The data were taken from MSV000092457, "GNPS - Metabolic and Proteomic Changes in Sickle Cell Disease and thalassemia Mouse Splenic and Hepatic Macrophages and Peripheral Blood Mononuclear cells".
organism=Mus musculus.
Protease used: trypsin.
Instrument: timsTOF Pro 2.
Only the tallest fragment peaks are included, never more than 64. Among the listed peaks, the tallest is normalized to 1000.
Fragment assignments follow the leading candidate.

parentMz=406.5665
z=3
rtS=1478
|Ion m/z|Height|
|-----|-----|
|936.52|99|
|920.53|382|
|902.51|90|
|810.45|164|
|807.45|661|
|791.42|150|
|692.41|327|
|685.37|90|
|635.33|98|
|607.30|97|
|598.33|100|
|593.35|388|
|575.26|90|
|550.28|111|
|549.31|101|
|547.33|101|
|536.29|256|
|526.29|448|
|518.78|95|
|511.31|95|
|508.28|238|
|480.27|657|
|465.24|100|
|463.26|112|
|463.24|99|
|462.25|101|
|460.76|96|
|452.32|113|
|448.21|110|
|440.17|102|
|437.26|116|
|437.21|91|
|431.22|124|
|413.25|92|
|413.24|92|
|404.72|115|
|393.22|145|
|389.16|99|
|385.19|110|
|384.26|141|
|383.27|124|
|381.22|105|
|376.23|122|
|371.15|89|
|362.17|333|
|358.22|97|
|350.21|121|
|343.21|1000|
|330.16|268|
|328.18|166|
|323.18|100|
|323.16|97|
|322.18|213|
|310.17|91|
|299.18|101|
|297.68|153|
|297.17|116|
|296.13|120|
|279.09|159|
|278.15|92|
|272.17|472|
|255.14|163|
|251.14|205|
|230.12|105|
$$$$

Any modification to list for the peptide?
No.

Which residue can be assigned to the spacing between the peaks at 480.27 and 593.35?
For a gap of 113.08, the match is leucine or isoleucine (L/I), with residue mass 113.08.

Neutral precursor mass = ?
Taking the proton mass 1.00728 off the m/z and then multiplying by 3 gives 1216.678 Da.

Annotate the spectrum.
{"272.17": "y2 +PR", "343.21": "y3 +A", "480.27": "y4 +H", "593.35": "y5 +L", "297.17": "y5^2", "692.41": "y6 +V", "807.45": "y7 +D", "920.53": "y8 +L", "460.76": "y8^2", "526.29": "b5", "255.14": "y2-NH3", "463.24": "y4-NH3", "902.51": "y8-H2O", "508.28": "b5-H2O", "322.18": "internal LHA", "328.18": "internal LDV", "330.16": "internal TLD", "465.24": "internal DVLH"}

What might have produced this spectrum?
  PVTLDVLHAPR [0.99]

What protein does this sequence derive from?
Sialoadhesin (Siglec1, Q62230), residues 1159 to 1169.